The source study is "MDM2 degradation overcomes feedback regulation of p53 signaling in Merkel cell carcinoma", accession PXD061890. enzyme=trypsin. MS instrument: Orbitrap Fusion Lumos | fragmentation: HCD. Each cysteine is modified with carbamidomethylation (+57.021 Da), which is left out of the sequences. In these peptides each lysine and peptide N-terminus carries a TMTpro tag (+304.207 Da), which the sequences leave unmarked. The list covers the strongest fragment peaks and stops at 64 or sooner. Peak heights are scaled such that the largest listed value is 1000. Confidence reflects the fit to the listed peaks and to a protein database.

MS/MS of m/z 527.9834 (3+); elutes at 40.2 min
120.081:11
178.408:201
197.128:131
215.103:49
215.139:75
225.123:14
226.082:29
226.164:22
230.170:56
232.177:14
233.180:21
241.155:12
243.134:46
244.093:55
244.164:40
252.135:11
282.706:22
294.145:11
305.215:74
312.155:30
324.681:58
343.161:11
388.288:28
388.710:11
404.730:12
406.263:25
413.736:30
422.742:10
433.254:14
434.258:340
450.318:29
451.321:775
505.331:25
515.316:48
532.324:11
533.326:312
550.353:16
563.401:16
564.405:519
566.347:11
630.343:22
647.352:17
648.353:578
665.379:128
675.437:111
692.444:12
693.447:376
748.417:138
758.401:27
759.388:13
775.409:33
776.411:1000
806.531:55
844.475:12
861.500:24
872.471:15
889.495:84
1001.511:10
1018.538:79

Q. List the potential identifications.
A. EVDQIELK
Confidence in the match: very strong, 99%
Other contenders: none in contention

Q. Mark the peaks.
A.
215.103 int(VD)
215.139 int(IE-28)
225.123 int(IE-18)
226.164 y1^2+
243.134 int(IE)
244.093 int(DQ)
282.706 y2^2+
305.215 tag ion
343.161 int(VDQ)
406.263 a1
434.258 b1
451.321 y1
505.331 a2
515.316 b2-18
533.326 b2
564.405 y2
630.343 b3-18
648.353 b3
675.437 y3-18
693.447 y3
748.417 a4
758.401 b4-18
759.388 b4-17
776.411 b4
806.531 y4
861.500 a5
872.471 b5-17
889.495 b5
1001.511 b6-17
1018.538 b6

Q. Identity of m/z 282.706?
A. m/z 282.706 corresponds to y2^2+, i.e. the last 2 residues (LK), charge 2+.